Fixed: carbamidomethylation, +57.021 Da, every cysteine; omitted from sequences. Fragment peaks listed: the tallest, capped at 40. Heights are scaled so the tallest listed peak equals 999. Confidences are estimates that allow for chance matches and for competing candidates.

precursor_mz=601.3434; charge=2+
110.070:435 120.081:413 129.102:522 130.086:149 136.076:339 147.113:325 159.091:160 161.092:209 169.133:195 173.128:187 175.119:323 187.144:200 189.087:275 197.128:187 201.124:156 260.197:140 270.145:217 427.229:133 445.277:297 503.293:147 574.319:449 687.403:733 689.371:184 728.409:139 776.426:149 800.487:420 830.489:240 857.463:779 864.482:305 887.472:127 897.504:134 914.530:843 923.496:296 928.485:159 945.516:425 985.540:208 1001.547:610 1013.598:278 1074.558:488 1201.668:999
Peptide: TSVNLLEGQIK
Est. probability: 0.99
Could also be: none found
PTMs: none | Elemental formula: C52H92N14O18 | Theoretical neutral mass: 1200.6714 Da | Mass error: +0.7 ppm | Share of listed intensity explained: 38% | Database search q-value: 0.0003 | Precursor neutral mass: 1200.672 Da | Residues the ladder does not order: T1-S2, G8-Q9
Peak annotations: 147.11: y1, 260.20: y2, 445.28: y4, 574.32: y5, 687.40: y6, 800.49: y7, 914.53: y8, 1013.60: y9, 189.09: b2, 129.10: y1-H2O, 130.09: y1-NH3, 897.50: y8-NH3, 270.15: b3-H2O, 161.09: a2

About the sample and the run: Digestion of the proteins employed trypsin. The peptides were measured on Orbitrap Exploris 480.